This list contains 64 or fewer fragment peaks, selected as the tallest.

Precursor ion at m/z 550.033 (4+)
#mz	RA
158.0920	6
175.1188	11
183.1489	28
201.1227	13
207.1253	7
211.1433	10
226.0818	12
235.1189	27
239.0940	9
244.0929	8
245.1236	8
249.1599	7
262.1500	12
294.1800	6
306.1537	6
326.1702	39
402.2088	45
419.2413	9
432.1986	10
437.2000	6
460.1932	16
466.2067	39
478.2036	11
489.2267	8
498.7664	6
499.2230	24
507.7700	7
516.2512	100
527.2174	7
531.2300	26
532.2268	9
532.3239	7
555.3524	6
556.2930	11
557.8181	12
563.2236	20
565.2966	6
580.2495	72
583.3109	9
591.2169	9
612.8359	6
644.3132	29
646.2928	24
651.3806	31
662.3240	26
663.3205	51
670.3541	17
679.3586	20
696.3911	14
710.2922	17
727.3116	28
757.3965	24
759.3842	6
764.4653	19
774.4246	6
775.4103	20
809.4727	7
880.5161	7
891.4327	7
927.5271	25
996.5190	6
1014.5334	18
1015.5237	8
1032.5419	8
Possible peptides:
1) ENPHAIIKEPIDIFNGM(+15.99)SR | very strong, 99%
Monoisotopic mass: 2196.0997 Da; Matched intensity: 75%; Cleavages seen: 12 of 18; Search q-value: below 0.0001; Order not fixed by the main ion series: E1-N2, P3-H4, A5-I6, K8-E9, I11-D12, G16-M17
Interpreted peaks: 158.0920 is y1-NH3 | 175.1188 is y1 | 183.1489 is internal PI-CO | 207.1253 is internal PH-CO | 211.1433 is internal PI | 226.0818 is b2-H2O | 235.1189 is internal PH | 244.0929 is b2 | 245.1236 is y2-NH3 | 262.1500 is y2 | 306.1537 is internal PHA | 326.1702 is internal PID | 402.2088 is y4-CH4SO | 419.2413 is internal PHAI | 460.1932 is b4-H2O | 466.2067 is y4 | 478.2036 is b4 | 507.7700 is b9-H2O 2+ | 516.2512 is y5-CH4SO | 531.2300 is b5-H2O | 532.3239 is internal PHAII | 556.2930 is b10-H2O 2+ | 563.2236 is y5-NH3 | 565.2966 is b10 2+ | 580.2495 is y5 | 612.8359 is b11-H2O 2+ | 644.3132 is b6-H2O | 662.3240 is b6 | 663.3205 is y6-CH4SO | 670.3541 is b12-H2O 2+ | 679.3586 is b12 2+ | 710.2922 is y6-NH3 | 727.3116 is y6 | 757.3965 is b7-H2O | 759.3842 is y13-H2O 2+ | 775.4103 is b7 | 891.4327 is y8-CH4SO | 1014.5334 is b9-H2O | 1015.5237 is b9-NH3 | 1032.5419 is b9

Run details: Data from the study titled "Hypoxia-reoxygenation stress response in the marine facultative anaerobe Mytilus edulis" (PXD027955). Sample organism: Mytilus edulis. Conditions of this sample: material: digestive gland mitochondria; extract: phosphoprotein enrichment; treatment: hypoxia-reoxygenation (10 min anoxia, 15 min reoxygenation). Enzyme used for proteolysis: trypsin. Acquisition was done on Q Exactive.